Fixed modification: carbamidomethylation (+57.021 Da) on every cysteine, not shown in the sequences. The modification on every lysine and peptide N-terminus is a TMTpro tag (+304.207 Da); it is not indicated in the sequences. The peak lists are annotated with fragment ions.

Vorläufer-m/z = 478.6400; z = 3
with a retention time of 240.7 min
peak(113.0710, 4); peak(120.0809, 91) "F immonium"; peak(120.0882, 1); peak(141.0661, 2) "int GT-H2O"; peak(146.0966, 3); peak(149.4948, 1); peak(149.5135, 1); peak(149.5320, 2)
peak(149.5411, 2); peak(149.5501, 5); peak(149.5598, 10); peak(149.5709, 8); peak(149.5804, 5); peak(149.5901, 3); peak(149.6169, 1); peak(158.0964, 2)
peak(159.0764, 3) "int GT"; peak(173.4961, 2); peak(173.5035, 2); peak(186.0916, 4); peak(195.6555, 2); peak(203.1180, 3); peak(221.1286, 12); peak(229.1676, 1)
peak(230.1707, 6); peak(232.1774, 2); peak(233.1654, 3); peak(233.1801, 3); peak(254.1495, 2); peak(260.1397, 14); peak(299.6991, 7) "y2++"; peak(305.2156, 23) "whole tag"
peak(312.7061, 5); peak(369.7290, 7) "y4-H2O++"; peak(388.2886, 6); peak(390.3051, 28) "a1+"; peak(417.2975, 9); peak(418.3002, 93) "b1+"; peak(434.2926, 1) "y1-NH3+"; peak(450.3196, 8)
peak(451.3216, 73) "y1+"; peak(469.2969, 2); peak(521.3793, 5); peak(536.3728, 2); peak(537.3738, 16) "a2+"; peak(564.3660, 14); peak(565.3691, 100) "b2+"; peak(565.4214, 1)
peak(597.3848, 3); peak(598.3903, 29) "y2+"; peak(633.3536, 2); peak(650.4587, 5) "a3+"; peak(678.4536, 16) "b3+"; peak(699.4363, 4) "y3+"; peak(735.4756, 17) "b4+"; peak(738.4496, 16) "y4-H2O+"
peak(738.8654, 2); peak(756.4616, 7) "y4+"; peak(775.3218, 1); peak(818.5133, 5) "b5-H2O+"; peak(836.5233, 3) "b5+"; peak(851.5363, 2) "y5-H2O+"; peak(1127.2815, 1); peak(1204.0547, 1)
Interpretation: IFIGTFK - 99%
PTMs: only the fixed ones; Elemental formula: C58[13C]14H114N10[15N]4O15; Precursor mass error: +3.0 ppm; Backbone bonds with an ion: 6 of 6; Precursor neutral mass: 1432.898 Da; Residues whose order the peaks leave open: none

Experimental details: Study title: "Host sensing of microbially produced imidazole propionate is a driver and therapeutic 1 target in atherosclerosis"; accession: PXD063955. Organism: Mus musculus. Digestion enzyme: trypsin. The instrument was Orbitrap Fusion, and the fragmentation method was HCD.